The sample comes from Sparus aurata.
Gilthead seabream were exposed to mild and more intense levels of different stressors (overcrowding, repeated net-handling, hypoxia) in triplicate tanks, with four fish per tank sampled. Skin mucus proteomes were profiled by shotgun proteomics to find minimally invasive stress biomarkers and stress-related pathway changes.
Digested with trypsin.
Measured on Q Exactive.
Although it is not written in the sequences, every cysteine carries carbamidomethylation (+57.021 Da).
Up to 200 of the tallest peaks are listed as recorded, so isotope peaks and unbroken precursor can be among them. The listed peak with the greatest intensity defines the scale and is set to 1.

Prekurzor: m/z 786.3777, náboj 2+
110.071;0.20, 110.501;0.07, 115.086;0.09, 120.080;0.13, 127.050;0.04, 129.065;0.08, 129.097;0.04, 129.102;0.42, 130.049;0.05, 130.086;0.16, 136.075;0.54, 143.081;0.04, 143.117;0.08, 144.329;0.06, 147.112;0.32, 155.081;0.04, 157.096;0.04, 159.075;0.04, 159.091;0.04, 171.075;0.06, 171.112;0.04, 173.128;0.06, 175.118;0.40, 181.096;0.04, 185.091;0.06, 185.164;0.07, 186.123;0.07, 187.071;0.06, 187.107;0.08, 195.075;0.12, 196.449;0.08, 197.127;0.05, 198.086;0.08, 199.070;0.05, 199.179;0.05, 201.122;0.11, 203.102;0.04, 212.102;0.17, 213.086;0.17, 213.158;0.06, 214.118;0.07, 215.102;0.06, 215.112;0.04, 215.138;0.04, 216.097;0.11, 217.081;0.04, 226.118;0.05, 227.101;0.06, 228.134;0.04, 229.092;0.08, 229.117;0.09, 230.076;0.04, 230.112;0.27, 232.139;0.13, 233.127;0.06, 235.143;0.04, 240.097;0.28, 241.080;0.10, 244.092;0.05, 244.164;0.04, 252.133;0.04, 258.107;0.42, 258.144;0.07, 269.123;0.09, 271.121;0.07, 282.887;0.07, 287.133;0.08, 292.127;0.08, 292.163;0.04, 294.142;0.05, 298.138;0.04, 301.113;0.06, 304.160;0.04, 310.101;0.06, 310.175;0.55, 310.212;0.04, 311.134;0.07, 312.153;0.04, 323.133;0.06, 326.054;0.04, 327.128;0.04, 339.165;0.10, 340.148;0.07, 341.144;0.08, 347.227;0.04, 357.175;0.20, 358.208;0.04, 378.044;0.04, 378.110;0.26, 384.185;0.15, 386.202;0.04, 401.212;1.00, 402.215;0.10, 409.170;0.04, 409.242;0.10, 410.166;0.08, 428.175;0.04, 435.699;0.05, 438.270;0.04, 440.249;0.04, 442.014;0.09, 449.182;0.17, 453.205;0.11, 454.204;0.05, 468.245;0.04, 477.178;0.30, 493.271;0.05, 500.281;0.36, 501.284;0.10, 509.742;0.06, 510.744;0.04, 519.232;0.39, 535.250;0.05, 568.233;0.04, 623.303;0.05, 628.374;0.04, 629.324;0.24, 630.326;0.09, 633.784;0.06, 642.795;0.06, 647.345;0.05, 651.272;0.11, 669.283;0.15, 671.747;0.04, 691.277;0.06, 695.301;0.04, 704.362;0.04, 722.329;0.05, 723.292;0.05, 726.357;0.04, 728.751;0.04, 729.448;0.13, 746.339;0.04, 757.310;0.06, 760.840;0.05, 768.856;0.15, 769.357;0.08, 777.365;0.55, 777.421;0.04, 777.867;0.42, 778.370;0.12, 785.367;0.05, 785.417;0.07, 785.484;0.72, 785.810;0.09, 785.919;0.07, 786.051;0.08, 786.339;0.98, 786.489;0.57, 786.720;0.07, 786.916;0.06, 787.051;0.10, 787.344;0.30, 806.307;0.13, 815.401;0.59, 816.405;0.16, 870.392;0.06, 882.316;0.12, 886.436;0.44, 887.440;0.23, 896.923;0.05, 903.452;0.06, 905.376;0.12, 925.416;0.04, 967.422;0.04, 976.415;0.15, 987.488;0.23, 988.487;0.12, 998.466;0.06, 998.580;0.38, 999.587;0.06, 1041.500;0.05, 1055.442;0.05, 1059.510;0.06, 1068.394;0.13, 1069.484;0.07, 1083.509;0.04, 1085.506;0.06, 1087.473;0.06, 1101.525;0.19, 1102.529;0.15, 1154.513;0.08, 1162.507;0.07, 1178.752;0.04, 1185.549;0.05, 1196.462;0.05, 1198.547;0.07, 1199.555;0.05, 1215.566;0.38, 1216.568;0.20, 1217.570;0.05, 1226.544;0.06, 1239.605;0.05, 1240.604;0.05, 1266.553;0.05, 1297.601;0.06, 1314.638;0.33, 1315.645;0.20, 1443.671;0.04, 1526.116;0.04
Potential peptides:
1. QEVNNTAWEVPER (prob. 99%)
PTMs: none; Calculated monoisotopic mass: 1570.7376 Da; Precursor mass error: +2.1 ppm; Cleavages seen: 12 of 12; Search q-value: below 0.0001; From protein: mitogen-activated protein kinase (MAPK12, A0A671TJN3); Position in protein: 51-63; Species: Sparus aurata; Observed mass: 1570.741 Da; Order taken from the database: none
Interpreted peaks: 401.212 (y3), 815.401 (y6), 777.365 (p-18(2+)), 886.436 (y7), 258.107 (b2), 777.867 (p-18(2+)+i), 175.118 (y1), 1215.566 (y10), 500.281 (y4), 1314.638 (y11), 240.097 (b2-18), 230.112 (a2), 629.324 (y5), 887.440 (y7+i), 987.488 (y8), 1216.568 (y10+i), 1315.645 (y11+i), 357.175 (b3), 1101.525 (y9), 816.405 (y6+i), 384.185 (y3-17), 669.283 (b6-17), 1102.529 (y9+i), 988.487 (y8+i), 778.370 (p-18(2+)+2i), 216.097 (internal-NT), 201.122 (internal-EV-28), 453.205 (b4-18), 402.215 (y3+i), 339.165 (b3-18), 501.284 (y4+i), 241.080 (b2-17), 630.326 (y5+i), 229.117 (internal-EV), 287.133 (y2-17), 229.092 (internal-NN), 1154.513 (b10-17), 198.086 (internal-NT-18), 214.118 (internal-VN), 340.148 (b3-17), 1198.547 (y10-17), 186.123 (internal-VN-28), 227.101 (internal-PE), 1297.601 (y11-17), 1217.570 (y10+2i), 1199.555 (y10-17+i), 454.204 (b4-18+i), 1055.442 (b9-17), 197.127 (internal-VP), 925.416 (b8-18), 568.233 (b5-17), 1443.671 (y12), 304.160 (y2), 1083.509 (y9-18), 159.091 (Imm-W)